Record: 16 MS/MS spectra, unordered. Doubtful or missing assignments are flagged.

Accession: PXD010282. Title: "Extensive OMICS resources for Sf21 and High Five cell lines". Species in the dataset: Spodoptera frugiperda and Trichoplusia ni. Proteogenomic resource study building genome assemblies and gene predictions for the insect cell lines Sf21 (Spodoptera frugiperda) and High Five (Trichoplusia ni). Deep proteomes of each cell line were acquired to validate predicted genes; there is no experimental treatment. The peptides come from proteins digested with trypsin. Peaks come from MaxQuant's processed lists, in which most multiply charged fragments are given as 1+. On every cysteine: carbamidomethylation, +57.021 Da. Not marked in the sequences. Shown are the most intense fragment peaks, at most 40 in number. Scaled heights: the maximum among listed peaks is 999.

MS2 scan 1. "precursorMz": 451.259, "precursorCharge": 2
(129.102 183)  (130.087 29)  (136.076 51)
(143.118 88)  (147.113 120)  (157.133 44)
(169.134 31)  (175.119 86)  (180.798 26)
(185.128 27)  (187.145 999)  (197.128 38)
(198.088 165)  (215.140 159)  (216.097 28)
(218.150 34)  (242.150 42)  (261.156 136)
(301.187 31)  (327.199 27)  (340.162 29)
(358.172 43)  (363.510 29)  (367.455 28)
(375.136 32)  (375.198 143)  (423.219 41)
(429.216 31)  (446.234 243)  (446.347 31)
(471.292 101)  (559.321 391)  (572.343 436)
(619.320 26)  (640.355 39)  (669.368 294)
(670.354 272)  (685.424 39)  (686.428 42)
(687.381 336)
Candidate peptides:
  TLQLANNK, probability 0.98
Bond coverage: 6 of 7
Precursor neutral mass: 900.503 Da
Peak annotations: {"187.145": "a2", "559.321": "y5", "687.381": "y6", "670.354": "y6-NH3", "446.234": "y4", "129.102": "y1-H2O", "215.140": "b2", "375.198": "y3", "261.156": "y2", "147.113": "y1", "157.133": "internal LA-CO", "358.172": "y3-NH3", "242.150": "internal LQ", "197.128": "b2-H2O", "429.216": "y4-NH3", "130.087": "y1-NH3", "185.128": "internal LA"}

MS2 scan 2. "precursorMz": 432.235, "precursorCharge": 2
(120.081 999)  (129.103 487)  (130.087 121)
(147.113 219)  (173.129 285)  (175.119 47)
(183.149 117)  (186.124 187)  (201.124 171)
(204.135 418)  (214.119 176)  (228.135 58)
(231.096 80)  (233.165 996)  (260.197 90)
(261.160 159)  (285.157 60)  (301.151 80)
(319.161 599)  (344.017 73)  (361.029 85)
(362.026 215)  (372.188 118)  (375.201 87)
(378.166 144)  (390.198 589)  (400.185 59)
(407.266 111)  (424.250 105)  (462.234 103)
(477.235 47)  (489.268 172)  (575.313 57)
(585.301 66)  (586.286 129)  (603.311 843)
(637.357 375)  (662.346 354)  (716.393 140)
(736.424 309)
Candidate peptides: unknown
Precursor neutral mass: 862.455 Da

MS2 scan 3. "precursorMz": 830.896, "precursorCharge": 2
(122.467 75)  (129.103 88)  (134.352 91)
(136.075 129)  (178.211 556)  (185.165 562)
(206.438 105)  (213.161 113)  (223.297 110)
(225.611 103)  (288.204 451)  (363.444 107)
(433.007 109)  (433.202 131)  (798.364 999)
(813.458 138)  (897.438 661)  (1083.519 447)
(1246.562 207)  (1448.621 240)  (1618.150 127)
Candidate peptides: no confident match
Precursor neutral mass: 1659.777 Da

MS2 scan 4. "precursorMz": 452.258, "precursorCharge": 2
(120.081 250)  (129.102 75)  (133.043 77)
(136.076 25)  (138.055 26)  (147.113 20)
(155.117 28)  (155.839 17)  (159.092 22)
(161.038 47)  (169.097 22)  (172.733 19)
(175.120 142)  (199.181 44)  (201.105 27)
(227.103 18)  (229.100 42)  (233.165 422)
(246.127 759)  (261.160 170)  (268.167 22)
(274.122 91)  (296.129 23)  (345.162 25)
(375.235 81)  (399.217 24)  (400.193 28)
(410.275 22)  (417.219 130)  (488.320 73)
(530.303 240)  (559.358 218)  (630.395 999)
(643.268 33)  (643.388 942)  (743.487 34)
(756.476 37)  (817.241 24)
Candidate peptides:
  CIAALSLR, probability 0.95
Bond coverage: 6 of 7
Precursor neutral mass: 902.501 Da
Peak annotations: {"630.395": "y6", "246.127": "a2", "559.358": "y5", "175.120": "y1", "274.122": "b2", "375.235": "y3", "133.043": "a1", "488.320": "y4", "743.487": "y7", "345.162": "b3"}

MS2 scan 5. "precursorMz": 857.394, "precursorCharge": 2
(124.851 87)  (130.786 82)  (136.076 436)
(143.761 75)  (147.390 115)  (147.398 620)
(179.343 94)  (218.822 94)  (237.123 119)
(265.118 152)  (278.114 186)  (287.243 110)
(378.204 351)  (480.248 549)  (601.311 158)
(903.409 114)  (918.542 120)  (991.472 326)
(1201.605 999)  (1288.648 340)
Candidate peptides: none found
Precursor neutral mass: 1712.773 Da

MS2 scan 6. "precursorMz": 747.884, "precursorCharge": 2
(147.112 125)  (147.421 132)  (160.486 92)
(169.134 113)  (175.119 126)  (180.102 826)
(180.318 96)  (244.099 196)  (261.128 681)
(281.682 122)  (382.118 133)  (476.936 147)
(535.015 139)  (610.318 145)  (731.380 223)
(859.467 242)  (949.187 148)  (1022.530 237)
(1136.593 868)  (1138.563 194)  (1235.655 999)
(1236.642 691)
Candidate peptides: no peptide assigned
Precursor neutral mass: 1493.753 Da

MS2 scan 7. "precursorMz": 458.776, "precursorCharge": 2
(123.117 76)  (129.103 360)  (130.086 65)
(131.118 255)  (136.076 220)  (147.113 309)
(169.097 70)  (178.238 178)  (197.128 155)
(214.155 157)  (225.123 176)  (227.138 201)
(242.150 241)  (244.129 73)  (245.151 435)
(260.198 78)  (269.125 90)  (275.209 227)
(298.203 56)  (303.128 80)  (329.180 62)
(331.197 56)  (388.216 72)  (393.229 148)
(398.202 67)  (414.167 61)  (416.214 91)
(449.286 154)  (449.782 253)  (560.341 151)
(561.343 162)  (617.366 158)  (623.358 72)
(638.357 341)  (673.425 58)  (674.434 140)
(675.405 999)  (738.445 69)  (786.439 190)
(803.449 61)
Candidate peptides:
  LQSSGALIK, probability 0.90
Bond coverage: 6 of 8
Precursor neutral mass: 915.537 Da
Peak annotations: {"675.405": "y7", "129.103": "y1-H2O", "147.113": "y1", "242.150": "b2", "786.439": "y8-NH3", "225.123": "b2-NH3", "214.155": "a2", "393.229": "y8-H2O++", "416.214": "b4", "303.128": "internal QSS", "260.198": "y2", "388.216": "a4", "398.202": "b4-H2O", "130.086": "y1-NH3", "329.180": "b3", "803.449": "y8"}

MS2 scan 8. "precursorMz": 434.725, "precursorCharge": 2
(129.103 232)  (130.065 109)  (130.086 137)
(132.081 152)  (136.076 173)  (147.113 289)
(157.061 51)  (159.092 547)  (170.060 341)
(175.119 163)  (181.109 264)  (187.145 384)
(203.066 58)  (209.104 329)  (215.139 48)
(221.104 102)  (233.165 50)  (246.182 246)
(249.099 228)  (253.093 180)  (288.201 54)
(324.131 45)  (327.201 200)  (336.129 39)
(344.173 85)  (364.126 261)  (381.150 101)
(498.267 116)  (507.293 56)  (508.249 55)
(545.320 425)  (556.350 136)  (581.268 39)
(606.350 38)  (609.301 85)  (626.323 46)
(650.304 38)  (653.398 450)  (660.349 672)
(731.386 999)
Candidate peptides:
  HADLAWR, probability 0.70
  HADAWLR, probability 0.10
Precursor neutral mass: 867.435 Da
Peak annotations for the leading candidate: {"731.386": "y6", "660.349": "y5", "159.092": "Imm-W", "545.320": "y4", "209.104": "b2", "181.109": "a2", "175.119": "y1", "344.173": "y2-NH3", "508.249": "b5", "324.131": "b3"}

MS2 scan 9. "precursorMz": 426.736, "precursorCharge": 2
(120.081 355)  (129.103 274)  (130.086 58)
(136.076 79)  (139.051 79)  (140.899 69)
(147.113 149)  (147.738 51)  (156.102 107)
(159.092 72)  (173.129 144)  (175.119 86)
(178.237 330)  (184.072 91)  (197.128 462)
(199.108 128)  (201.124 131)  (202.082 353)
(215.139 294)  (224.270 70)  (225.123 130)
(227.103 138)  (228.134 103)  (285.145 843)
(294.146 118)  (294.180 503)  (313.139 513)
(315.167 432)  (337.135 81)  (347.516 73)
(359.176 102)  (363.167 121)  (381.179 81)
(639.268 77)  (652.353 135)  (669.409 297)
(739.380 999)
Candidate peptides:
  LSNIMFK, probability 0.65
Precursor neutral mass: 851.457 Da
Peak annotations: {"739.380": "y6", "294.180": "y2", "315.167": "b3", "120.081": "Imm-F", "129.103": "y1-H2O", "147.113": "y1", "173.129": "a2", "652.353": "y5", "201.124": "b2", "359.176": "internal NIM", "130.086": "y1-NH3"}

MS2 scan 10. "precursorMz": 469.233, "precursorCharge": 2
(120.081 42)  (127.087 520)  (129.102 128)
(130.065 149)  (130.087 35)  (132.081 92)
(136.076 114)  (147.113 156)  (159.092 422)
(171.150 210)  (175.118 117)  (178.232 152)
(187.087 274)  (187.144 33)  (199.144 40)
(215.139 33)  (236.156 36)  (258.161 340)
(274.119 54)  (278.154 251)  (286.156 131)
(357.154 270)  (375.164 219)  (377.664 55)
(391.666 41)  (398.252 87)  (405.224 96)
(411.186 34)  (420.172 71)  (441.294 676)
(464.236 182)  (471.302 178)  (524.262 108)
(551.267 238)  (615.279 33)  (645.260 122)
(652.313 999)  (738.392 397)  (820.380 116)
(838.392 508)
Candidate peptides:
  VWTSWMK, probability 0.98
Bond coverage: 6 of 6
Precursor neutral mass: 936.451 Da
Peak annotations: {"652.313": "y5", "838.392": "y6", "159.092": "Imm-W", "258.161": "a2", "357.154": "internal WTS-H2O", "278.154": "y2", "551.267": "y4", "375.164": "internal WTS", "464.236": "y3", "147.113": "y1", "286.156": "b2", "129.102": "y1-H2O", "820.380": "y6-H2O", "274.119": "internal SW", "130.087": "y1-NH3", "411.186": "y6-NH3++"}

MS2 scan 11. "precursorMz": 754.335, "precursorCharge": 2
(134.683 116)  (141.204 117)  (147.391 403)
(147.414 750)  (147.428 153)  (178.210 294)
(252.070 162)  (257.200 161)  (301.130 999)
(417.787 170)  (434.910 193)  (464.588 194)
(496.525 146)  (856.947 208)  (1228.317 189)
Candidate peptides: unknown
Precursor neutral mass: 1506.655 Da

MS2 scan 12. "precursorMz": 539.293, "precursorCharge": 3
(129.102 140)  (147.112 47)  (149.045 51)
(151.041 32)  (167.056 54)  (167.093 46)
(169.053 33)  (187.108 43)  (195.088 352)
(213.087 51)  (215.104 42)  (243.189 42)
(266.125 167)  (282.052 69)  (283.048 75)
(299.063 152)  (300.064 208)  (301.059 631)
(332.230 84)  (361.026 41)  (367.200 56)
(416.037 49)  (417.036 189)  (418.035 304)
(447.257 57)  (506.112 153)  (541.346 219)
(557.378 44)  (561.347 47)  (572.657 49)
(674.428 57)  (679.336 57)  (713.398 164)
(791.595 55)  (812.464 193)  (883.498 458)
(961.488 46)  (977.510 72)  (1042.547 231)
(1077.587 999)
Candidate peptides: unassigned
Precursor neutral mass: 1614.857 Da

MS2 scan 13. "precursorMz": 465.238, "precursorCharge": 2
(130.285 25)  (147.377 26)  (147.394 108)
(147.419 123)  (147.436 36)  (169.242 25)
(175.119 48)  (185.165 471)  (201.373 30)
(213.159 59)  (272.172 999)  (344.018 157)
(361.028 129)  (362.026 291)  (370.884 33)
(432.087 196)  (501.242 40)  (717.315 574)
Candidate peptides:
  VITDNDPR, probability 0.75
Precursor neutral mass: 928.461 Da
Peak annotations: {"272.172": "y2", "717.315": "y6", "185.165": "a2", "213.159": "b2", "175.119": "y1", "501.242": "y4"}

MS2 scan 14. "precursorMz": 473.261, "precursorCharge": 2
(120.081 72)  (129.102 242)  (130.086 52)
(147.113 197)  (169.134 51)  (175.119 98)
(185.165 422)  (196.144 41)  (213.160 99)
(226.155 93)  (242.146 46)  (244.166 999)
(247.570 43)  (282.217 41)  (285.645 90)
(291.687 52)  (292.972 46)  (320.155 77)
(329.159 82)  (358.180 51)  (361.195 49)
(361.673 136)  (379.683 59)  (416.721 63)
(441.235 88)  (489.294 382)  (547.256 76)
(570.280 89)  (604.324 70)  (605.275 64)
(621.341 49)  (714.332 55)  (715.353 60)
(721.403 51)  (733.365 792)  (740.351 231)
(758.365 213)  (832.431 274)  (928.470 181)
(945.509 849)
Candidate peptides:
  LVEDWRK, probability 0.90
Bond coverage: 5 of 6
Precursor neutral mass: 944.507 Da
Peak annotations: {"733.365": "y5", "185.165": "a2", "489.294": "y3", "832.431": "y6", "129.102": "y1-H2O", "147.113": "y1", "213.160": "b2", "604.324": "y4", "416.721": "y6++", "715.353": "y5-H2O", "130.086": "y1-NH3", "358.180": "y5-H2O++"}

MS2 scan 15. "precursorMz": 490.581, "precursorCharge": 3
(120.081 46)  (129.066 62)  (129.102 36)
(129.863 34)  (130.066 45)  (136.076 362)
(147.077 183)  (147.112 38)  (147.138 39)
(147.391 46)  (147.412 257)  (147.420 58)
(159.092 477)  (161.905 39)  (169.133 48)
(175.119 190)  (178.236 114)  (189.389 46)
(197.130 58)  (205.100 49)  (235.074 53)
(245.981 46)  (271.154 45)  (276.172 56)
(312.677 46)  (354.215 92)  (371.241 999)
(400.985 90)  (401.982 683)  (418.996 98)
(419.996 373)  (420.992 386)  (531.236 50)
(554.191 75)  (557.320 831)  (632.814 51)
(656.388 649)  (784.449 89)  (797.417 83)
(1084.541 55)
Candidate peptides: no reliable match
Precursor neutral mass: 1468.721 Da

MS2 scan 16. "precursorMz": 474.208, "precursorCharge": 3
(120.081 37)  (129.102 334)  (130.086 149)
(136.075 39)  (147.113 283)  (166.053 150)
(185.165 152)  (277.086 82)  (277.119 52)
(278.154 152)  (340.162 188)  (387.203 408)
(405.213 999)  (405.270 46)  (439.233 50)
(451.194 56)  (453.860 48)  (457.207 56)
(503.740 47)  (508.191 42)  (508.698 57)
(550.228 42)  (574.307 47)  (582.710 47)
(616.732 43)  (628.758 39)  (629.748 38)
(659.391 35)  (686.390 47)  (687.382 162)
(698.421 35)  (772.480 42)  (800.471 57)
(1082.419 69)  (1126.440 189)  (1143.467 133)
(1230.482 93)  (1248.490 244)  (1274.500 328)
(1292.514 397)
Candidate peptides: no reliable match
Precursor neutral mass: 1419.602 Da